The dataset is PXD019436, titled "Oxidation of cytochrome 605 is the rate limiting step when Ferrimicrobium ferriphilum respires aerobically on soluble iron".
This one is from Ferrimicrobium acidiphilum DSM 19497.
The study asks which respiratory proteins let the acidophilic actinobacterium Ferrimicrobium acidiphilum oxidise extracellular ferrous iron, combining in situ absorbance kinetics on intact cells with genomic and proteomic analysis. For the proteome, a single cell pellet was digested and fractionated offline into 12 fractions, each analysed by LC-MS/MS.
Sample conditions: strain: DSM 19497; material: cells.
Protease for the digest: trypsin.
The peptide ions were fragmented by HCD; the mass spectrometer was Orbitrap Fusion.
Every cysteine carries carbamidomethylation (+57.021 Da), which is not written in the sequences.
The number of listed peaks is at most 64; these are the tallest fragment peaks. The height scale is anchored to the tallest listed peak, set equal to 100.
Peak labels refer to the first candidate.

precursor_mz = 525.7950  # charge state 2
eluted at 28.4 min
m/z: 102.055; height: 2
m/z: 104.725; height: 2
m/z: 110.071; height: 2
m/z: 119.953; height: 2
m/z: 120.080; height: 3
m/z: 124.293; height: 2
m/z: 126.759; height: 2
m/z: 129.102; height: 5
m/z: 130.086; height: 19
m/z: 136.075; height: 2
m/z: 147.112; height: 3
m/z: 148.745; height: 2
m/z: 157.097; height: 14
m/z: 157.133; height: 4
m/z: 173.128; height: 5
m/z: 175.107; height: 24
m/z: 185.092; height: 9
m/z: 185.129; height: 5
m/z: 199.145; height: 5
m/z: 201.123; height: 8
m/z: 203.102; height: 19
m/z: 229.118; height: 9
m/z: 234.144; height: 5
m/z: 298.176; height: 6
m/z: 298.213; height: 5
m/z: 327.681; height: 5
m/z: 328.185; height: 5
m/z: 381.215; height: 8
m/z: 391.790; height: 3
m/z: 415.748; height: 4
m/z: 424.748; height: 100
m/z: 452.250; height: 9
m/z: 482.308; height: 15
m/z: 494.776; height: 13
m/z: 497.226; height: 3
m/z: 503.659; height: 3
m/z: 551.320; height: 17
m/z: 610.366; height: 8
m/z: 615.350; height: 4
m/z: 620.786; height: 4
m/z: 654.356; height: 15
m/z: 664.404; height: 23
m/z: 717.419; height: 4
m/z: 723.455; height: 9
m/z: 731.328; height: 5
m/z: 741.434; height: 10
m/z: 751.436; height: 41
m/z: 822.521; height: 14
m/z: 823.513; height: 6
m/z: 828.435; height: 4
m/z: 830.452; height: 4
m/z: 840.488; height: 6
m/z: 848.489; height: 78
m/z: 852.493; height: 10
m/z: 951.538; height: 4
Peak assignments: y1 147.11 | y2 234.14 | y3 381.22 | y4 452.25 | y5 551.32 | y6 664.40 | y7 751.44 | y8 848.49 | y8++ 424.75 | b2 203.10 | y1-H2O 129.10 | y1-NH3 130.09 | b2-H2O 185.09 | a2 175.11 | SI-CO internal 173.13 | SI internal 201.12 | PSI internal 298.18 | PSIVAF internal 615.35 | immonium F 120.08
Peptide call: TTPSIVAFSK
Probability: 99%
Other possibilities: none
Modified residues: none | Precursor mass error: -0.3 ppm | Backbone bonds with an ion: 8 of 9 | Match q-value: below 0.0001 | Protein match: Chaperone protein DnaK (dnaK, A0A0D8FY77) | Location: 35-44 | Organism: Ferrimicrobium acidiphilum | Observed mass: 1049.575 Da | Residues the ladder does not order: none